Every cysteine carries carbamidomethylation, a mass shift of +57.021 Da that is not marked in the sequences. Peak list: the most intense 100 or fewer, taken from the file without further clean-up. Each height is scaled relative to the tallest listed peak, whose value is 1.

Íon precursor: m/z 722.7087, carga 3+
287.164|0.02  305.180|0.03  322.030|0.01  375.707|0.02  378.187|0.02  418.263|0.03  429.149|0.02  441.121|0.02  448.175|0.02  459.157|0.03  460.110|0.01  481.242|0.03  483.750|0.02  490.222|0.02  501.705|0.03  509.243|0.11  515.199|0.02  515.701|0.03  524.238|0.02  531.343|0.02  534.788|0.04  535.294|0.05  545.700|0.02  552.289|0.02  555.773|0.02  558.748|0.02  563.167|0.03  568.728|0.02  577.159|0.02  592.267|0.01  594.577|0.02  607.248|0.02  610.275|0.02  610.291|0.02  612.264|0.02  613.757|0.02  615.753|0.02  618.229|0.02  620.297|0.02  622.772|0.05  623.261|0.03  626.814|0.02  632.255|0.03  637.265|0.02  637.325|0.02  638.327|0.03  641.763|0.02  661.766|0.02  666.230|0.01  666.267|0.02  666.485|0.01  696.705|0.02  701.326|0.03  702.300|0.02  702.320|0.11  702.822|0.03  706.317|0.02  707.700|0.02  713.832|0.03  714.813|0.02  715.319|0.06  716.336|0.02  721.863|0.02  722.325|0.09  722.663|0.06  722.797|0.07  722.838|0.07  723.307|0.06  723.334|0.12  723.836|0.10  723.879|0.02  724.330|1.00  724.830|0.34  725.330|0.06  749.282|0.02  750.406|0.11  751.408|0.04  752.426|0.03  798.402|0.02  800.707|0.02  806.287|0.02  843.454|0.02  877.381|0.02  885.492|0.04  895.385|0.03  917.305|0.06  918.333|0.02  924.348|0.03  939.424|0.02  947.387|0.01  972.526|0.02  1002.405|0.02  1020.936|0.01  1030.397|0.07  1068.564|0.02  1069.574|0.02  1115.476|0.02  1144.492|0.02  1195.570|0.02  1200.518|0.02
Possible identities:
1. HEVTGLLFSNPQEFVHLAK (0.60)
Peak assignments:
375.707: b7++
483.750: b9-H2O++
524.238: b5
534.788: y9++
626.814: y11-NH3++
637.325: b6
750.406: b7
751.408: b7 isotope
843.454: y7
1068.564: y9
1069.574: y9 isotope

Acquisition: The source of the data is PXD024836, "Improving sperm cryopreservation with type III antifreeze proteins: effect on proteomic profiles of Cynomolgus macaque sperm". Recorded for this sample: organism: Macaca fascicularis; material: sperm. Proteins were subjected to digestion with trypsin. The experiment used timsTOF Pro as its mass spectrometer.